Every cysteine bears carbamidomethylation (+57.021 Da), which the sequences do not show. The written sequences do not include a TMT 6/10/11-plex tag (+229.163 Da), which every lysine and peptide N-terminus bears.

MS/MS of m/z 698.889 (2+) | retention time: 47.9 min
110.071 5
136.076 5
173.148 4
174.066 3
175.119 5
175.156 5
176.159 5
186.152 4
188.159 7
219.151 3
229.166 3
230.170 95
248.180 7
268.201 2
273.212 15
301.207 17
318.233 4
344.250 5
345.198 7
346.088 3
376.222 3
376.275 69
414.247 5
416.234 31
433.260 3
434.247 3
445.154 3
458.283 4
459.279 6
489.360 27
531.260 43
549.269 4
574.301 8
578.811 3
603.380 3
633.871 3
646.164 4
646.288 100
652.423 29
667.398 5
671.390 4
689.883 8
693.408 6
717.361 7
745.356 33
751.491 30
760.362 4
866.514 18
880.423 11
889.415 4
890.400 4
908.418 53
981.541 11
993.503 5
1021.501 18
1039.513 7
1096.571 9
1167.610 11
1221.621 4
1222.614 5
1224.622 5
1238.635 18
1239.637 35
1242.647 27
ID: ADDDVYIK 0.99
Formula: C57[13C]8H103N11[15N]2O20 | Monoisotopic mass: 1395.7651 Da | Intensity explained: 72% | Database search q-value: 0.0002 | Neutral mass: 1395.763 Da | Residues the ladder does not order: none
Interpreted peaks: 646.288 b4; 230.170 cleaved tag; 376.275 y1; 908.418 b6; 531.260 b3; 745.356 b5; 416.234 b2; 751.491 y4; 652.423 y3; 489.360 y2; 866.514 y5; 1021.501 b7; 301.207 b1; 273.212 a1; 981.541 y6; 880.423 a6; 1096.571 y7; 689.883 precursor-18(2+); 717.361 a5; 136.076 imm(Y); 993.503 a7; 890.400 b6-18; 445.154 internal DDDV; 376.222 internal VYI; 346.088 internal DDD

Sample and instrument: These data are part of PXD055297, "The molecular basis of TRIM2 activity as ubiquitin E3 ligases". Species listed for the study: Homo sapiens and Mus musculus. The sample: method: TMT isobaric labelling, high pH reversed-phase fractionation, nanoLC-MS/MS DDA; fraction: fraction 7. Protease: trypsin. The technique used to fragment the peptides was HCD.